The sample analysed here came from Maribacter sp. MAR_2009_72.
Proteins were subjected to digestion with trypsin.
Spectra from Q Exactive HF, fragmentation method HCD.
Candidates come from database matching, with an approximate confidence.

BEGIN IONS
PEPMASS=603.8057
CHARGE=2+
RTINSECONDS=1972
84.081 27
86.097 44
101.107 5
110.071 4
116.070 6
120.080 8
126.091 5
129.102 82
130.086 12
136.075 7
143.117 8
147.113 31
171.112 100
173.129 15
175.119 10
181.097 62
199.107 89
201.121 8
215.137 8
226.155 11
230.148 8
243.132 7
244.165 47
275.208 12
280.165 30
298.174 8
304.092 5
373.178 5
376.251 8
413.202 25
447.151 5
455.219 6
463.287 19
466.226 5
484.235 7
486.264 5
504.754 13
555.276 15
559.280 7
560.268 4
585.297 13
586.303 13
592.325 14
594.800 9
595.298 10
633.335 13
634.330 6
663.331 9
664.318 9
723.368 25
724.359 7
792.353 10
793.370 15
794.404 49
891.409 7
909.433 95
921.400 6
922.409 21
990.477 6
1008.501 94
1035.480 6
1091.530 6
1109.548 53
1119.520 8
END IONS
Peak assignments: 147.113 [y1]; 275.208 [y2]; 376.251 [y3]; 463.287 [y4]; 592.325 [y5]; 723.368 [y6]; 794.404 [y7]; 909.433 [y8]; 455.219 [y8²⁺]; 1008.501 [y9]; 504.754 [y9²⁺]; 1109.548 [y10]; 555.276 [y10²⁺]; 199.107 [b2]; 298.174 [b3]; 413.202 [b4]; 484.235 [b5]; 129.102 [y1-H2O]; 130.086 [y1-NH3]; 1091.530 [y10-H2O]; 181.097 [b2-H2O]; 280.165 [b3-H2O]; 466.226 [b5-H2O]; 171.112 [a2]; 594.800 [parent-H2O²⁺]; 173.129 [TV-CO internal]; 201.121 [TV internal]; 230.148 [TK internal]; 447.151 [DAME internal]; 84.081 [immonium K-NH3]; 101.107 [immonium K]; 595.298 [parent-H2O²⁺ M+1]
Top candidate: PTVDAMESTKK (almost certain, 99%)
Chemical formula: C50H87N13O19S | Error: +0.5 ppm | Matched intensity: 74% | Cleavages seen: 10 of 10 | Cleavage: one end was not made by the enzyme